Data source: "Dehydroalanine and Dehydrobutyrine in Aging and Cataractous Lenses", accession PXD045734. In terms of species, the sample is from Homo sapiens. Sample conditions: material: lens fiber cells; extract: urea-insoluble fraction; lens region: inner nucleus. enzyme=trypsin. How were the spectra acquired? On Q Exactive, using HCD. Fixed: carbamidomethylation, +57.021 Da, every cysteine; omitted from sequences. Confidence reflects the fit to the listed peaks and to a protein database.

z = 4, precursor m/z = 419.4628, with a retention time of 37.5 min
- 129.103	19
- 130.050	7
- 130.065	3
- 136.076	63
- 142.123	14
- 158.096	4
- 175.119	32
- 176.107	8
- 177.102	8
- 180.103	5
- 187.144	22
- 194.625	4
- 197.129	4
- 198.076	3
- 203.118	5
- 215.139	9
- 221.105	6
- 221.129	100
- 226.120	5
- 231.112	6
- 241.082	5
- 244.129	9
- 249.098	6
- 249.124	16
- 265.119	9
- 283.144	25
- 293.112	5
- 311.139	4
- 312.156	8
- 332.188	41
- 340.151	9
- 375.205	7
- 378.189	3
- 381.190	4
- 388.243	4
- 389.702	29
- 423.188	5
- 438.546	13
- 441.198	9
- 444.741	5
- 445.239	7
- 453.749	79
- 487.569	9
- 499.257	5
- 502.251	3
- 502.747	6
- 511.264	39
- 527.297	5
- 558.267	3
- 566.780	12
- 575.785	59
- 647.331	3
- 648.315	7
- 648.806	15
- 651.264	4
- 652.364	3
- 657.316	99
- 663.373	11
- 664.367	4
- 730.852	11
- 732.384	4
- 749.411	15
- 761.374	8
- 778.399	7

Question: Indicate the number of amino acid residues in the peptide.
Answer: 13 residues in total.

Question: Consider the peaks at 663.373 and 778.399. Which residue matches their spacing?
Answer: Gap 115.026: asparagine (N) with deamidation, residue mass 115.027.

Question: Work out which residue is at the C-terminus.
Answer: Residue: arginine (R).

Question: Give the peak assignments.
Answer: 175.12 [y1 +R] | 388.24 [y3 +GR] | 194.63 [y3^2] | 663.37 [y5 +FQ] | 332.19 [y5^2] | 778.40 [y6 +N(deam)] | 389.70 [y6^2] | 453.75 [y7^2 +K] | 511.26 [y8^2 +D] | 575.79 [y9^2 +E] | 657.32 [y10^2 +Y] | 438.55 [y10^3] | 730.85 [y11^2 +F] | 487.57 [y11^3] | 215.14 [b2 +IT] | 761.37 [y6-17] | 381.19 [y6-17^2] | 445.24 [y7-17^2] | 502.75 [y8-17^2] | 566.78 [y9-18^2] | 648.32 [y10-18^2] | 648.81 [y10-17^2] | 197.13 [b2-18] | 187.14 [a2] | 221.13 [int TF-28] | 231.11 [int TF-18] | 244.13 [int DK] | 249.12 [int TF] | 265.12 [int YE-28] | 283.14 [int FY-28] | 293.11 [int YE] | 311.14 [int FY] | 136.08 [imm. Y]

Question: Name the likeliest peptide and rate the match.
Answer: ITFYEDKN(deam)FQGRR (0.95)